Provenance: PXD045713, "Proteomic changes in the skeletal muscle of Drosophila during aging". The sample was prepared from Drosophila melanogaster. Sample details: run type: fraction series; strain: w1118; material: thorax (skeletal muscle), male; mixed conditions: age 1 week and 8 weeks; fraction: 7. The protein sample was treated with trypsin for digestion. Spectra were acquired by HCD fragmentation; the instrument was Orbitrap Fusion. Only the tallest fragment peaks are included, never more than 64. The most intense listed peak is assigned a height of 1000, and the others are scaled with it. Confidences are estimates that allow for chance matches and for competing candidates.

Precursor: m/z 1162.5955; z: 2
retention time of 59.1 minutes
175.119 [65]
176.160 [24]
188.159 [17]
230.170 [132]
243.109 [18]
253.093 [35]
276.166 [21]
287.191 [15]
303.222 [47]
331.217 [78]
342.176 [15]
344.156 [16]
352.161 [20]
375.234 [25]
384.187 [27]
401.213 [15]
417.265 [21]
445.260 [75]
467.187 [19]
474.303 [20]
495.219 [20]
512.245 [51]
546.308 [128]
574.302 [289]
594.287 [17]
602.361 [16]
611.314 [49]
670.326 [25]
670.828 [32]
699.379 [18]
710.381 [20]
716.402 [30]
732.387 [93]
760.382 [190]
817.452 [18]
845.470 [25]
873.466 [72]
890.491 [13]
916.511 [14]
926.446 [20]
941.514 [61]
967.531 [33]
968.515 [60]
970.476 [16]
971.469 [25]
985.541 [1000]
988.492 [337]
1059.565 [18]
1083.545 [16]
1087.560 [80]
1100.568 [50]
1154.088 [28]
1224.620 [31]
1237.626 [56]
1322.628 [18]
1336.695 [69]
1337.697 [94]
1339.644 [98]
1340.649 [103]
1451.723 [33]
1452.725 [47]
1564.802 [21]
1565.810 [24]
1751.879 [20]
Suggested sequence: [+229.1629]-TNEWIDVHDPATNQVVTR
Confidence: 0.99
Modifications: a TMT 6/10/11-plex tag on the N-terminus | Chemical formula: C98[13C]4H159N28[15N]O33 | Monoisotopic mass: 2323.1760 Da | Matched intensity: 94% | Cleavages seen: 16 of 17 | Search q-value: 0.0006
Fragment annotation: 985.541 is y9, 988.492 is b6, 574.302 is b3, 760.382 is b4, 230.170 is whole tag, 546.308 is a3, 1340.649 is b9 isotope, 1339.644 is b9, 1337.697 is y12 isotope, 732.387 is a4, 1087.560 is b7, 331.217 is b1, 445.260 is b2, 873.466 is b5, 1336.695 is y12, 175.119 is y1, 968.515 is y9-NH3, 1237.626 is y11, 512.245 is PATNQ internal, 1100.568 is y10, 611.314 is PATNQV internal, 1452.725 is y13 isotope, 303.222 is a1, 253.093 is HD internal, 967.531 is y9-H2O, 1451.723 is y13, 670.828 is b9++ isotope, 1224.620 is b8, 716.402 is y6, 1154.088 is precursor-NH3++, 384.187 is PATN internal, 375.234 is y3, 845.470 is a5, 670.326 is b9++, 971.469 is b6-NH3, 1565.810 is y14 isotope, 276.166 is y2, 1564.802 is y14, 417.265 is a2, 352.161 is DVH internal, 474.303 is y4, 467.187 is DVHD internal, 1322.628 is b9-NH3, 243.109 is NQ internal, 699.379 is y6-NH3, 817.452 is y7, 1059.565 is a7, 344.156 is TNQ internal, 970.476 is b6-H2O, 602.361 is y5, 1083.545 is y10-NH3, 342.176 is NQV internal